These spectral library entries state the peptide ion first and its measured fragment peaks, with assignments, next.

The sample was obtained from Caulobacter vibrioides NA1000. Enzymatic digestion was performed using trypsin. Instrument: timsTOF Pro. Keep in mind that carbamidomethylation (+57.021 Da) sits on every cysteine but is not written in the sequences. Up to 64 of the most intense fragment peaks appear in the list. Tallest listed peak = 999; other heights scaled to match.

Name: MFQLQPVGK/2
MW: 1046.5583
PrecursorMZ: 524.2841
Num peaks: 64
231.115 164
251.123 300 a2
259.107 155
288.197 169
300.150 394
302.158 119
303.199 183 y3
342.215 203
354.176 114
372.230 117
374.785 239
376.227 219
380.200 214
383.229 122 y4-17
400.132 183
400.256 763 y4
407.173 286 b3
408.724 150
415.177 136
437.785 150
441.248 158
445.201 136
450.748 203
470.221 122
510.309 166
511.286 105 y5-17
512.293 169
515.243 142
516.283 197
516.326 114
521.260 136
528.312 247 y5
571.273 178
586.330 239
591.162 117
591.324 117
593.301 183
605.335 228
608.294 147
616.291 153
623.293 119
634.296 999
636.303 111
641.398 400 y6
648.312 266 b5
666.270 136
679.397 122
700.409 147
747.379 219
748.418 119
752.422 585 y7-17
760.488 119
769.457 807 y7
790.374 108
790.440 172
801.462 108
802.448 114
819.412 114
822.434 150
833.414 130
916.523 699 y8
916.608 114
919.448 108
933.444 752
Confidence in the match: firm, 99%

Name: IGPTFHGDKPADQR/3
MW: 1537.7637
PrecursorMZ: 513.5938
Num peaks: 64
194.094 38
238.112 33
276.588 58
284.120 40
285.127 35
286.150 35 y2-17
292.100 34
293.653 40 y5^2
303.175 240 y2
339.006 51
374.105 36
376.203 45
386.170 50
390.855 61
396.195 30
400.192 34 y3-18
403.007 40
406.518 47
411.626 43
418.206 33 y3
427.863 50
432.181 36
433.123 46
434.640 61
438.209 32 int HGDK
438.269 36
439.208 34
451.545 41
453.927 37
456.893 207 y12^3
465.149 39
467.242 33
489.240 30 y4
497.220 39
504.236 31
506.247 44
523.250 31
533.760 30
558.242 34
579.641 39
583.315 46
585.793 132 y10^2
586.290 702 y5
609.795 32 b12-18^2
619.306 34
627.800 34 y11-17^2
632.295 38
642.313 31
655.279 161 int PTFHGD
682.008 33
684.834 147 y12^2
684.890 40
704.846 35 y13-17^2
714.389 97 y6
716.115 37
886.432 90 y8
1024.505 61
1125.523 48
1270.579 39
1271.609 223 y11
1368.667 333 y12
1368.675 297
1425.686 999 y13
1425.691 212
Confidence in the match: firm, 99%